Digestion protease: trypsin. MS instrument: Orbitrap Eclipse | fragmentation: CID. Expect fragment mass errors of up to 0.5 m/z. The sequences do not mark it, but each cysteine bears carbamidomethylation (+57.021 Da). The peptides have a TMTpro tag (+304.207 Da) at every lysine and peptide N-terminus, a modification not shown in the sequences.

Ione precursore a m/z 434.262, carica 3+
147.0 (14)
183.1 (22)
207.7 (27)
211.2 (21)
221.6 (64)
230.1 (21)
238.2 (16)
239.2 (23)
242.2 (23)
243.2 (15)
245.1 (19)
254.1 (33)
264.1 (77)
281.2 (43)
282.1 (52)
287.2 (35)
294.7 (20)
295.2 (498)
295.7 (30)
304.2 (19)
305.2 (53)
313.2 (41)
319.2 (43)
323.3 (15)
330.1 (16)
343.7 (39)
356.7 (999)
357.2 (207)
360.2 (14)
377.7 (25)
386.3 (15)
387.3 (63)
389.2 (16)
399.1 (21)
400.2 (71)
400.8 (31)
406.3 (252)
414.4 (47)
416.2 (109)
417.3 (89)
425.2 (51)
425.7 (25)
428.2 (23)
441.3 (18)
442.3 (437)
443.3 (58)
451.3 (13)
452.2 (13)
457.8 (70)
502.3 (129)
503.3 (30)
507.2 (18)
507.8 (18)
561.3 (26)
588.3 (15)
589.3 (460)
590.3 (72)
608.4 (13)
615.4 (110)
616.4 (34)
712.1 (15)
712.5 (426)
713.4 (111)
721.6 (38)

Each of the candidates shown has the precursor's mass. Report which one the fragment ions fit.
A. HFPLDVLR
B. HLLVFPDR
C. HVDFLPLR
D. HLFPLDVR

Best fit: A
b and y ions with a match: 13 for A, 4 for B, 4 for C and 5 for D.

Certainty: firm
Peak assignments: y6++ 356.7, b2++ 295.2, b2 589.3, b1 442.3, y6 712.5, y4 502.3, y6 isotope 713.4, y5 615.4, b2 isotope 590.3, b5++ 457.8, y3 387.3, b1 isotope 443.3, a1 414.4, y5 isotope 616.4, y4 isotope 503.3